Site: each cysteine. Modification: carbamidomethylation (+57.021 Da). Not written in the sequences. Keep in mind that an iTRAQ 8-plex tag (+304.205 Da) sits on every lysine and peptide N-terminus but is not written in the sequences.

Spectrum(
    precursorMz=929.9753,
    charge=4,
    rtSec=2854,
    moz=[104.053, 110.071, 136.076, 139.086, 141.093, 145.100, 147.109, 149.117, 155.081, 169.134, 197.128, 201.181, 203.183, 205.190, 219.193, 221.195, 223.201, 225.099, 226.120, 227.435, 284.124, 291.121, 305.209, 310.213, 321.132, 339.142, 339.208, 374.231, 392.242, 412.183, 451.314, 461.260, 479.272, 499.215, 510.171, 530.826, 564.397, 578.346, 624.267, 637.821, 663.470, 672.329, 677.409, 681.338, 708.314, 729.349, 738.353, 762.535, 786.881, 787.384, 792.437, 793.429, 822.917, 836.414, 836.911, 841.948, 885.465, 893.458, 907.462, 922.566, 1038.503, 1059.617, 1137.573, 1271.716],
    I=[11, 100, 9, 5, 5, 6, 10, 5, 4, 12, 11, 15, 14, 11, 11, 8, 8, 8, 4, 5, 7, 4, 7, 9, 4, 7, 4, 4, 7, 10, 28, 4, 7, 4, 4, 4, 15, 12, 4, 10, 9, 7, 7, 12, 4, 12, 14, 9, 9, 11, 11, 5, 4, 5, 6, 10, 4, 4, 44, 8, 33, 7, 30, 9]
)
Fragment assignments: y1 = 451.314, y2 = 564.397, y3 = 663.470, y4 = 762.535, y5 = 922.566, y6 = 1059.617, y8 = 1271.716, y11(2+) = 793.429, y12(2+) = 841.948, y13(2+) = 885.465, b1 = 392.242, b2 = 479.272, b3 = 578.346, b4 = 677.409, b5 = 792.437, b6 = 907.462, b7 = 1038.503, b8 = 1137.573, b9(2+) = 637.821, b10(2+) = 681.338, b11(2+) = 738.353, b12(2+) = 786.881, b13(2+) = 836.414, b2-H2O = 461.260, b10-H2O(2+) = 672.329, b11-H2O(2+) = 729.349, int. PG = 155.081, int. PV-CO = 169.134, int. PV = 197.128, int. HS = 225.099, int. QP = 226.120, int. PGE = 284.124, int. PVL = 310.213, int. HSN-H2O = 321.132, int. HSN = 339.142, int. PGEQ = 412.183, int. PDHC = 510.171, int. PDHCVV = 708.314, immonium M = 104.053, immonium H = 110.071, immonium Y = 136.076, cleaved tag = 305.209, b12(2+) isotope = 787.384, b13(2+) isotope = 836.911
Top candidate: SSVVDDMVHSNPVLYSPGEQPDHCVVIK
P(correct): 99%
Formula: C148[13C]14H258N42[15N]2O51S2
Calculated monoisotopic mass: 3715.8799 Da
Error: -2.1 ppm
Matched intensity: 80%
Bonds covered: 23 of 27
Protein's organism: Capra hircus

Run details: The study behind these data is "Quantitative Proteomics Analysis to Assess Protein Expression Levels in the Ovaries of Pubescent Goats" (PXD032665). The sample derives from Capra hircus. Sample conditions: strain: Anhui white goat; material: ovary; itraq mix: prepubertal and pubertal ovaries. Peptides were produced with trypsin as the protease. Acquired on Q Exactive HF.